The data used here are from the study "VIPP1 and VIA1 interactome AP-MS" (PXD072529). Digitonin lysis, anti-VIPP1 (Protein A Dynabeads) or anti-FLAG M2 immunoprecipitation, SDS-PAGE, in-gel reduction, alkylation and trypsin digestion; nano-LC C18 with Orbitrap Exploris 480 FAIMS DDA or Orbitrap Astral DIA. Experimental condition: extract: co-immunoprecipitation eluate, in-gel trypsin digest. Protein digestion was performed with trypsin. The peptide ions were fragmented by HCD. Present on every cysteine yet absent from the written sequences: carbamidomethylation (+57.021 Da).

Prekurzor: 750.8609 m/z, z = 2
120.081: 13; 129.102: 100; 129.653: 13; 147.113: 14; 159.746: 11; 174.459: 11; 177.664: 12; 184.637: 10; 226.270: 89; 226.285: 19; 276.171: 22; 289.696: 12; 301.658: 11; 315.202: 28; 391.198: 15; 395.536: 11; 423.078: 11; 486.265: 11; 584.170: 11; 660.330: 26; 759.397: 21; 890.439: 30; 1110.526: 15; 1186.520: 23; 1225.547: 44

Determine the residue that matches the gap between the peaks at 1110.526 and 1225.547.
gap=115.021; residue=aspartate (D); residue mass=115.027

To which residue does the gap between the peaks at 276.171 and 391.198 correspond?
For a gap of 115.027, the match is aspartate (D), with residue mass 115.027.

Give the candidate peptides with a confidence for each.
FKDGYMVSSGNPAK
Confidence: confident

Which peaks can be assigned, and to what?
147.11 y1 | 315.20 y3 | 486.27 y5 | 660.33 y7 | 759.40 y8 | 890.44 y9 | 1110.53 y11 | 1225.55 y12 | 276.17 b2 | 391.20 b3 | 1186.52 b11 | 129.10 y1-H2O | 120.08 imm F

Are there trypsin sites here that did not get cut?
It contains 1, located after K2.

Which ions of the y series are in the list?
y1, y3, y5, y7, y8, y9, y11 and y12.

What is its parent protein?
40S ribosomal protein S3 (CHLRE_02g102250v5, A0A2K3E2C7, Chlamydomonas reinhardtii), residues 109 to 122.

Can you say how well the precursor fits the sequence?
The computed m/z is 750.8612; the error is therefore -0.4 ppm.